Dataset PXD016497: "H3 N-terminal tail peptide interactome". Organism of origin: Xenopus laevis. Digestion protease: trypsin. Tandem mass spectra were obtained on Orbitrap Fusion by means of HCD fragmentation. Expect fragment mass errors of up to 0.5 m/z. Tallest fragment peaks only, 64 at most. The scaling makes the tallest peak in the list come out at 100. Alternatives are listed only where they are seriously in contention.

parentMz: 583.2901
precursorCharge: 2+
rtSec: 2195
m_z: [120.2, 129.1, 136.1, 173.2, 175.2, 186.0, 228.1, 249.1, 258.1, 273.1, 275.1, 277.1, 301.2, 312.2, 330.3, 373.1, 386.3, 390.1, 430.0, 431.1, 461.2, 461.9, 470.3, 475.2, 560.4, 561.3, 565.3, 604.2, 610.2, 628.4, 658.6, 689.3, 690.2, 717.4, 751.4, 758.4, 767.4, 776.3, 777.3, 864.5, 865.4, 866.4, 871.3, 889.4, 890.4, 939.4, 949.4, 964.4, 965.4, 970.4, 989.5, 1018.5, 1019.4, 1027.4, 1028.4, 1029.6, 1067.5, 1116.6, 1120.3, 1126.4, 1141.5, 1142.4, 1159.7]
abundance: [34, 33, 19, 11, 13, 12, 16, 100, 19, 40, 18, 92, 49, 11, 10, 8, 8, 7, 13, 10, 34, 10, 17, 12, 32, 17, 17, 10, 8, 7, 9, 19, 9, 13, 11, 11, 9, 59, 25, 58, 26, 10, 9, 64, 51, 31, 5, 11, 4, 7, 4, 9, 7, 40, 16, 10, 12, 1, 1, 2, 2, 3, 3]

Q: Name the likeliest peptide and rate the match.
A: FELSEVGEQK
How sure: secure, 99%

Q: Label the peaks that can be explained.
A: 249.1 -> a2, 277.1 -> b2, 889.4 -> y8, 776.3 -> y7, 461.2 -> y4, 129.1 -> y1-H2O, 560.4 -> y5, 777.3 -> y7 M+1, 689.3 -> y6, 258.1 -> y2-NH3, 275.1 -> y2, 690.2 -> y6 M+1, 1018.5 -> y9, 871.3 -> y8-H2O, 373.1 -> b3-NH3, 386.3 -> y3-H2O, 1019.4 -> b9, 390.1 -> b3

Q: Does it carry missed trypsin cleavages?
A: There are none.

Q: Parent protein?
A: Dynactin subunit 1 (dctn1, Q6PCJ1), residues 588 to 597 (not unique: other genes encoding it, 1).